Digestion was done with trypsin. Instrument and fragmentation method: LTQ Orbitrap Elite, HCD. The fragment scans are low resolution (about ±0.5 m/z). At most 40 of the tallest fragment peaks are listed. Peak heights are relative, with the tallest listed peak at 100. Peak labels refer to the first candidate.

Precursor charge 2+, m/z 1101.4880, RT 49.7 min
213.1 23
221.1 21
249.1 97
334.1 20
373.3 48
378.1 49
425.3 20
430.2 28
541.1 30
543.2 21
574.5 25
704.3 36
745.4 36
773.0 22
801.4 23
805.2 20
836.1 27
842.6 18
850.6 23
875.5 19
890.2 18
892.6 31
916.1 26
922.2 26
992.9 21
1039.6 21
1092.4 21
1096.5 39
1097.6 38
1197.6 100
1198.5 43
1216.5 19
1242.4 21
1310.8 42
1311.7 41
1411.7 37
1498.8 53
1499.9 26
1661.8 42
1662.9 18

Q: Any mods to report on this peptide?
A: Yes, it carries oxidation on M1.

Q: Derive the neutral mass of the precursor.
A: 2200.961 Da, from (m/z − 1.00728) × 2.

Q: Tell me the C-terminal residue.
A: K = lysine.

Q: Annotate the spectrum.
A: 373.3 (y3 +PEK), 574.5 (y5 +SN), 745.4 (y7 +GN), 892.6 (y8 +F), 1039.6 (y9 +F), 1096.5 (y10 +G), 1197.6 (y11 +T), 1310.8 (y12 +I), 1411.7 (y13 +T), 1498.8 (y14 +S), 1661.8 (y15 +Y), 249.1 (b2 +M[+15.9949]T), 378.1 (b3 +E), 541.1 (b4 +Y), 704.3 (b5 +Y), 875.5 (y8-NH3), 221.1 (a2), 1092.4 (parent-H2O++), 1198.5 (y11 13C), 1311.7 (y12 13C), 1499.9 (y14 13C), 1662.9 (y15 13C)

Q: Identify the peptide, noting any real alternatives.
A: M[+15.9949]TEYYSTITGFFGNSNPEK - 0.99

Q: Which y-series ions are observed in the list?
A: y3, y5, y7, y8, y9, y10, y11, y12, y13, y14 and y15.

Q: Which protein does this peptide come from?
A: Diaminopimelate decarboxylase (lysA, B8I697, Ruminiclostridium cellulolyticum), residues 1 to 19.

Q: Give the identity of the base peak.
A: Peak at m/z 1197.6, assigned y11: the last 11 residues (TGFFGNSNPEK), charge 1+.

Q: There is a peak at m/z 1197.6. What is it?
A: Peak at m/z 1197.6, assigned y11: the last 11 residues (TGFFGNSNPEK), charge 1+.